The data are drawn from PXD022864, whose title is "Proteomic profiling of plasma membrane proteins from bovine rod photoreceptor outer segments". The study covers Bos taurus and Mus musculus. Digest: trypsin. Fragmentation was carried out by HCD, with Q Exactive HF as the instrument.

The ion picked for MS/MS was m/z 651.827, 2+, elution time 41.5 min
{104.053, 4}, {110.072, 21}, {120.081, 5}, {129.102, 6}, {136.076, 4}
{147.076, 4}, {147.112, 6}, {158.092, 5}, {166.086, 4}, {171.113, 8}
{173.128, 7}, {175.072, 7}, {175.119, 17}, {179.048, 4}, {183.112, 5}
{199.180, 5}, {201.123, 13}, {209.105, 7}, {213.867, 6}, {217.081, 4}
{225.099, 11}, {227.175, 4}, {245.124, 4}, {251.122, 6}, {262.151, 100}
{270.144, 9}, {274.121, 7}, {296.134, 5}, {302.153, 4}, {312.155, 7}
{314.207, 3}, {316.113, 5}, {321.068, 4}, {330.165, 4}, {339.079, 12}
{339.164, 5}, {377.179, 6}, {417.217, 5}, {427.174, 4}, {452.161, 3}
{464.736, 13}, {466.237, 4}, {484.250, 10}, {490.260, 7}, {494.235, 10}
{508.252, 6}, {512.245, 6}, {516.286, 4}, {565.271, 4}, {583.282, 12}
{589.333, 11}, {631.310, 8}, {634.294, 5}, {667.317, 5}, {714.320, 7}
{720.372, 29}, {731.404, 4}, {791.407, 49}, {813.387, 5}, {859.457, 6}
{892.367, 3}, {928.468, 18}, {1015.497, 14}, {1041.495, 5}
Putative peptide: SSLSHAMVIDSR (confidence 99%)
Share of listed intensity explained: 74%
Bonds covered: 10 of 11
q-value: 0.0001
Protein: Sorting and assembly machinery component 50 homolog (Samm50, Q8BGH2)
Organism: Mus musculus
Explained peaks:
104.053  Imm-M
110.072  Imm-H
147.076  a2
158.092  y1-NH3
173.128  internal-SL-CO
175.072  b2
175.119  y1
183.112  internal-SL-H2O
201.123  internal-SL
209.105  internal-HA
225.099  internal-SH
245.124  y2-NH3
262.151  y2
270.144  b3-H2O
296.134  internal-SHA
302.153  internal-AMV
377.179  y3
427.174  internal-SHAM
464.736  y8++
484.250  a5
490.260  y4
494.235  b5-H2O
508.252  y9++
512.245  b5
565.271  b6-H2O
583.282  b6
589.333  y5
714.320  b7
720.372  y6
791.407  y7
813.387  b8
928.468  y8
1015.497  y9
1041.495  b10